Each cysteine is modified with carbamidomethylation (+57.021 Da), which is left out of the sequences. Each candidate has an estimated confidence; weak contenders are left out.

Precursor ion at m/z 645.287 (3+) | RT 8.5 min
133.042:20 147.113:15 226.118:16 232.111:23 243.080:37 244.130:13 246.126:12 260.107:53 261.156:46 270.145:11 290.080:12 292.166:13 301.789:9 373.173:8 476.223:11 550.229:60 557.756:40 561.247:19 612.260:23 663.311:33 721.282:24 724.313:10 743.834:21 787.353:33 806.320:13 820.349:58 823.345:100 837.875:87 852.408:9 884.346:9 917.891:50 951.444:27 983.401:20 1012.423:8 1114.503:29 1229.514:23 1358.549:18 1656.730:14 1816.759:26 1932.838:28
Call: VCTSKEDYKCICENK
Probability correct: 99%
Lower-ranked matches: nothing close
Modified residues: only the fixed ones
Intensity explained: 77%
Backbone bonds with an ion: 11 of 14
Protein match: CFEM domain-containing protein (SMACR_09142, A0A8S8ZU62)
Organism: Sordaria macrospora
Neutral mass: 1932.839 Da
Explained peaks: {"immonium C(cam)": 133.042, "y1+": 147.113, "a2+": 232.111, "y2-NH3+": 244.130, "b2+": 260.107, "y2+": 261.156, "internal CE": 290.080, "internal YK": 292.166, "y3-NH3+": 373.173, "y7++": 476.223, "y4+": 550.229, "y8++": 557.756, "y14+++": 612.260, "y5+": 663.311, "y11++": 743.834, "y12++": 787.353, "y6-NH3+": 806.320, "b7+": 820.349, "y6+": 823.345, "y13++": 837.875, "y14++": 917.891, "y7+": 951.444, "y8+": 1114.503, "y13-H2O+": 1656.730, "y14-H2O+": 1816.759}

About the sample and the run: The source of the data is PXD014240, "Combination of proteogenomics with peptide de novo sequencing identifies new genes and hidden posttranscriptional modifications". Organism of origin: Sordaria macrospora. Recorded for this sample: strain: R19027 (wild type); genotype: wild type; genome: PRJNA391581; material: mycelium; time: 7 days; medium: BMM liquid medium; method: trypsin digestion, pH 8. The proteins underwent trypsin digestion.